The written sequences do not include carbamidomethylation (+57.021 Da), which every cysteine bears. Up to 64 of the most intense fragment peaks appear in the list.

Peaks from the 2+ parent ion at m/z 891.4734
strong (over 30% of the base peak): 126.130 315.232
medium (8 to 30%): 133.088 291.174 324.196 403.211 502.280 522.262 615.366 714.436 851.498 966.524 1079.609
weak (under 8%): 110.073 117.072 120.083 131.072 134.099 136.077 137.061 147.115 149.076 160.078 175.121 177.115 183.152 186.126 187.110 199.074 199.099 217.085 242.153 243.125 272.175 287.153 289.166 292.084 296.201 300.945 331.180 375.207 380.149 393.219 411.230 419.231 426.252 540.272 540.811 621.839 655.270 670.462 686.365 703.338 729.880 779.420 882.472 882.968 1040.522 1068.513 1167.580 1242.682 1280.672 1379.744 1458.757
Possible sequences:
#1 [Gln->pyro-Glu]-QLVSEYLDHVIVNNR | secure
Modified residues: cyclisation to pyroglutamate on the N-terminus | Theoretical neutral mass: 1780.9108 Da | Precursor mass error: +12.0 ppm | Bond coverage: 13 of 14 | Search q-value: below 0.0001 | Protein: Septation ring formation regulator EzrA (ezrA, A0AAW8RAJ8) | Protein positions: 314-328 | Residues whose order the peaks leave open: Q1-L2
Fragment assignments:
| m/z | ion |
|---|---|
| 110.073 | immonium H |
| 136.077 | immonium Y |
| 175.121 | y(1) |
| 187.110 | internal VS |
| 199.074 | internal SE-H2O |
| 217.085 | internal SE |
| 289.166 | y(2) |
| 296.201 | a(3) |
| 324.196 | b(3) |
| 380.149 | internal SEY |
| 393.219 | b(4)-H2O |
| 403.211 | y(3) |
| 411.230 | b(4) |
| 426.252 | y(7) 2+ |
| 502.280 | y(4) |
| 522.262 | b(5)-H2O |
| 540.272 | b(5) |
| 615.366 | y(5) |
| 621.839 | y(10) 2+ |
| 686.365 | y(11) 2+ |
| 703.338 | b(6) |
| 714.436 | y(6) |
| 729.880 | y(12) 2+ |
| 779.420 | y(13) 2+ |
| 851.498 | y(7) |
| 882.472 | precursor-H2O 2+ |
| 882.968 | precursor-NH3 2+ |
| 966.524 | y(8) |
| 1040.522 | a(9) |
| 1068.513 | b(9) |
| 1079.609 | y(9) |
| 1167.580 | b(10) |
| 1242.682 | y(10) |
| 1280.672 | b(11) |
| 1379.744 | b(12) |
| 1458.757 | y(12) |

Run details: Sample conditions: material: bacterial cells; medium: meat simulation medium; time: exponential growth phase. The sample was digested using trypsin. Spectra were recorded on Q Exactive HF-X using HCD fragmentation.